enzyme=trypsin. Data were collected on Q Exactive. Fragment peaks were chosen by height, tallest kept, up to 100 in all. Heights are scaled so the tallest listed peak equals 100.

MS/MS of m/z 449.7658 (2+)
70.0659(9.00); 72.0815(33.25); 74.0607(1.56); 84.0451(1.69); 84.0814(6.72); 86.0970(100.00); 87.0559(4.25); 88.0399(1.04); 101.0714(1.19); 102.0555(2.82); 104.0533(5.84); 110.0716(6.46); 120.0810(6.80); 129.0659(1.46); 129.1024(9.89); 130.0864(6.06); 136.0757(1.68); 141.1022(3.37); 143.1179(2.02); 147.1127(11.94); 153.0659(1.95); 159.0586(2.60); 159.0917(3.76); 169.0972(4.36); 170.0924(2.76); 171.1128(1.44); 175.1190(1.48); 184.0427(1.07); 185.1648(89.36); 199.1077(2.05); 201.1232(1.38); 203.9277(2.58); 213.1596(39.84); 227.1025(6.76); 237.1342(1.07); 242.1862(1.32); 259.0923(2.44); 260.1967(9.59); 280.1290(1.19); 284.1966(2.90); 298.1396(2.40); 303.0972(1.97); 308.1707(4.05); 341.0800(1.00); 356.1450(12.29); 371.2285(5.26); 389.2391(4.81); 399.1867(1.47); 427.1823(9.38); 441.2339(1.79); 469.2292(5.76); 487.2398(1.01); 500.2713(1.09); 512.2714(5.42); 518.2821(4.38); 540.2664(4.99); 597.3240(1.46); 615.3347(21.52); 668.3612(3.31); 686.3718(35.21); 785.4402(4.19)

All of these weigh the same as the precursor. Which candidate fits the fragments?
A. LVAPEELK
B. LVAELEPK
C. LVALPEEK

It's A: LVAPEELK.

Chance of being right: 0.99
Annotation: 70.0659 [imm. P], 72.0815 [imm. V], 84.0451 [imm. E-H2O], 84.0814 [imm. K-NH3], 86.0970 [imm. L/I], 102.0555 [imm. E], 129.1024 [y(1)-H2O], 130.0864 [y(1)-NH3], 141.1022 [internal AP-CO], 143.1179 [internal VA-CO], 147.1127 [y(1)], 169.0972 [internal AP], 171.1128 [internal VA], 185.1648 [a(2)], 199.1077 [internal PE-CO], 213.1596 [b(2)], 227.1025 [internal PE], 242.1862 [y(2)-H2O], 259.0923 [internal EE], 260.1967 [y(2)], 280.1290 [internal APE-H2O], 284.1966 [b(3)], 298.1396 [internal APE], 308.1707 [y(5)++], 356.1450 [internal PEE], 371.2285 [y(3)-H2O], 389.2391 [y(3)], 427.1823 [internal APEE], 469.2292 [internal PEEL], 500.2713 [y(4)-H2O], 518.2821 [y(4)], 597.3240 [y(5)-H2O], 615.3347 [y(5)], 668.3612 [y(6)-H2O], 686.3718 [y(6)], 785.4402 [y(7)]